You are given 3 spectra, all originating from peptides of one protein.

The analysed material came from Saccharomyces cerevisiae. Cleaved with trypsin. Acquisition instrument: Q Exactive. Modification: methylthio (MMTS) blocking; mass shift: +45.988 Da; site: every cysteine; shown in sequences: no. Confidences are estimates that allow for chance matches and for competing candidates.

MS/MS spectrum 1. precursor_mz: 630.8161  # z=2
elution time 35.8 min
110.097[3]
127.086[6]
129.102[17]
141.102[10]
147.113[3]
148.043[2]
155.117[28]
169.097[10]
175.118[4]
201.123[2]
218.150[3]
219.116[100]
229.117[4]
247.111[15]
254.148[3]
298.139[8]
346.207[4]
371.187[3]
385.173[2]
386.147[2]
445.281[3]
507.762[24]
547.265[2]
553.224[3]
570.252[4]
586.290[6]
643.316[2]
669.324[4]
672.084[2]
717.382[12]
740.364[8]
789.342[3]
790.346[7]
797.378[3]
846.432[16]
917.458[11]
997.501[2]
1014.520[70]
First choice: M[Oxidation]VPAESNAVQAK
ID confidence: 0.99
Alternatives: none in contention
Peak assignments:
ion	m/z
y1	147.11
y2	218.15
y3	346.21
y4	445.28
y7	717.38
y8	846.43
y9	917.46
y10	1014.52
y10^2	507.76
b2	247.11
y1-18	129.10
y2-17	201.12
y10-17	997.50
a2	219.12
int(PA-28)	141.10
int(PA)	169.10
int(PAE)	298.14
int(PAES)	385.17
int(PAESNA)	570.25

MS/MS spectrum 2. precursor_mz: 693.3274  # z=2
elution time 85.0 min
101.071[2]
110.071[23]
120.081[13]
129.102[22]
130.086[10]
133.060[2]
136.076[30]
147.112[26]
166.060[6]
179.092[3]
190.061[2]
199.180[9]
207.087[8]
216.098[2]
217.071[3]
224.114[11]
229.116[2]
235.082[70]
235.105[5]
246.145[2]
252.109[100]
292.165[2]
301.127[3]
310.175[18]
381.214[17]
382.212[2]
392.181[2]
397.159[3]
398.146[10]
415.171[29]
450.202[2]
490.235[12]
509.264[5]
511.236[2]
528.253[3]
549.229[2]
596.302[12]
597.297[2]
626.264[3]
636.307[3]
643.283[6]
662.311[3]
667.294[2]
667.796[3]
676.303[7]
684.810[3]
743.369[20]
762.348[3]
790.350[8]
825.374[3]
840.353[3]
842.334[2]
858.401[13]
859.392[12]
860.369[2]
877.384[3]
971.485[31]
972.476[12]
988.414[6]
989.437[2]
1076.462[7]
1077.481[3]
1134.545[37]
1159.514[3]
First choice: NHYLDFSQAYK
ID confidence: 0.99
Alternatives: none in contention
Peak assignments:
ion	m/z
y1	147.11
y2	310.18
y3	381.21
y4	509.26
y5	596.30
y6	743.37
y7	858.40
y8	971.49
y9	1134.55
y10^2	636.31
b2	252.11
b3	415.17
b4	528.25
b5	643.28
b6	790.35
b7	877.38
b9	1076.46
y1-18	129.10
y1-17	130.09
y2-18	292.17
b2-17	235.08
b3-18	397.16
b3-17	398.15
b4-17	511.24
b5-17	626.26
b8-17	988.41
a2	224.11
p-17^2	684.81
int(SQ)	216.10
int(LD)	229.12
int(FS)	235.11
int(HY)	301.13
int(YLD)	392.18
Q immonium	101.07
H immonium	110.07
F immonium	120.08
Y immonium	136.08

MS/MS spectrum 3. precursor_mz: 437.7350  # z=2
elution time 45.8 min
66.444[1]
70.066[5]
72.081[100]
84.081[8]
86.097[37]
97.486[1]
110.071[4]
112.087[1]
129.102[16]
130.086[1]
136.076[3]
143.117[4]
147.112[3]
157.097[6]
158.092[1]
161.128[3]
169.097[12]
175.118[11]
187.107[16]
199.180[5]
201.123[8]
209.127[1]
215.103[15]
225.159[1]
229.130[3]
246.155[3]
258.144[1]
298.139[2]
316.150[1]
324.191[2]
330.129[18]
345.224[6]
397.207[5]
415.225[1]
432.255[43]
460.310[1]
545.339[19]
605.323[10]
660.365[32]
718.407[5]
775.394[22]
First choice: VDDISVAR
ID confidence: 0.99
Alternatives: none in contention
Peak assignments:
ion	m/z
y1	175.12
y2	246.16
y3	345.22
y4	432.26
y5	545.34
y6	660.37
y7	775.39
b2	215.10
b3	330.13
y1-17	158.09
y2-17	229.13
y4-17	415.23
a2	187.11
int(IS)	201.12
int(SVA)	258.14
int(DIS-18)	298.14
int(DIS)	316.15
V immonium	72.08
L/I immonium	86.10
R-17 immonium	112.09

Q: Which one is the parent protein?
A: Golgi to ER traffic protein 4 (GET4, Q12125).

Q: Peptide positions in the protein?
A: MVPAESNAVQAK (1-12), VDDISVAR (90-97), NHYLDFSQAYK (268-278).

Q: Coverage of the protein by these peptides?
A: Sequence coverage is 10% (31 of 312 residues).